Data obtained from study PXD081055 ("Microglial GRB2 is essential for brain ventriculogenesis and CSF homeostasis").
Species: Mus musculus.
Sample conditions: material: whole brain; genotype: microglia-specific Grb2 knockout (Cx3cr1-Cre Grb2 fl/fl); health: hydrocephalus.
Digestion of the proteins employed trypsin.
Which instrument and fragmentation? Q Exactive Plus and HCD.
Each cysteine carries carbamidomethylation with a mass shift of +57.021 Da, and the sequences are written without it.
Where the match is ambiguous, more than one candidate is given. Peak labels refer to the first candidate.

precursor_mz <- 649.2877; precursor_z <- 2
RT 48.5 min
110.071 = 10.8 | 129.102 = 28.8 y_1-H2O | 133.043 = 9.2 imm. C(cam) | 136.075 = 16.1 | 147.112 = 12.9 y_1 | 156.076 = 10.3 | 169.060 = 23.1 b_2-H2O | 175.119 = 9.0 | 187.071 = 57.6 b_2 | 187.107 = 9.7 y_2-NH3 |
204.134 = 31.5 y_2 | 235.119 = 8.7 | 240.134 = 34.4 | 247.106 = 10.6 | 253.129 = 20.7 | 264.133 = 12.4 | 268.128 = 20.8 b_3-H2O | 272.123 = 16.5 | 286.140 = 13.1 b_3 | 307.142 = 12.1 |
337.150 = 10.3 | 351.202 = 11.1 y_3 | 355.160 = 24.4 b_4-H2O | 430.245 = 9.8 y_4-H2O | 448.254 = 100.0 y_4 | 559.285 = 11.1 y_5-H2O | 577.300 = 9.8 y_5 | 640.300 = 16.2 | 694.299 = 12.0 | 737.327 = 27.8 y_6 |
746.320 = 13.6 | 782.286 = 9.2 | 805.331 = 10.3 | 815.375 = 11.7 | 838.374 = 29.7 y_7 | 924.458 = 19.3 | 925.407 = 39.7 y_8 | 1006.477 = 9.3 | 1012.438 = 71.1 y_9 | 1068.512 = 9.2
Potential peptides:
#1 EGVSSTCEPFGK: secure, 99%
PTMs: only the fixed ones; Calculated mass: 1296.5656 Da; Bond coverage: 10 of 11; Protein: Synaptosomal-associated protein 47 (Snap47, Q8R570); Protein positions: 194-205; Species: Mus musculus; Residues the ladder does not order: E1-G2